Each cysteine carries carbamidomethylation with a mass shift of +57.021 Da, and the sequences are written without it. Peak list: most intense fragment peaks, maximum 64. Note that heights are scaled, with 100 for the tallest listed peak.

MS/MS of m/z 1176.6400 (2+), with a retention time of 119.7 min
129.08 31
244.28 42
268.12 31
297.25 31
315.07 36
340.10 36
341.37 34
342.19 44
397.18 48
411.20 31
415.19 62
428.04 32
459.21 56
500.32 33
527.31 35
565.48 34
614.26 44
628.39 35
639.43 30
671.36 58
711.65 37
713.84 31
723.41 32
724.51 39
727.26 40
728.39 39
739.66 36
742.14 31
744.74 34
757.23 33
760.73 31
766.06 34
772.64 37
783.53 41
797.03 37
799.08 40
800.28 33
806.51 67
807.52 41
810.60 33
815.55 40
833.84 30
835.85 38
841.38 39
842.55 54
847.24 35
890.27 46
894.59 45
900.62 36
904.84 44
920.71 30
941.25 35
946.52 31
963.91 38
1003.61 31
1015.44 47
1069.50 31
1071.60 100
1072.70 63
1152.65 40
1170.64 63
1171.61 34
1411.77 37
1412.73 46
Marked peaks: 244.28: y2 | 459.21: y4 | 671.36: y6 | 1071.60: y10 | 1170.64: y11 | 1411.77: y13 | 415.19: b4 | 842.55: b8 | 1069.50: b10 | 129.08: y1-H2O | 268.12: b3-H2O | 397.18: b4-H2O | 1072.70: y10 13C | 1171.61: y11 13C
Peptide: LTAEIGEQVQIVGDDLLVTNPK
Match confidence: 90%
Modifications: none | Calculated monoisotopic mass: 2351.2584 Da | Matched intensity: 28% | Bonds covered: 9 of 21 | Observed mass: 2351.265 Da

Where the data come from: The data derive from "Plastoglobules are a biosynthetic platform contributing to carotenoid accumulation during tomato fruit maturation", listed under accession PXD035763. Sample from Solanum lycopersicum. Experimental condition: strain: Micro-Tom; material: fruit plastoglobules. The proteins had been digested by trypsin. Mass spectrometer: Orbitrap Exploris 480. Expect fragment mass errors of up to 0.5 m/z.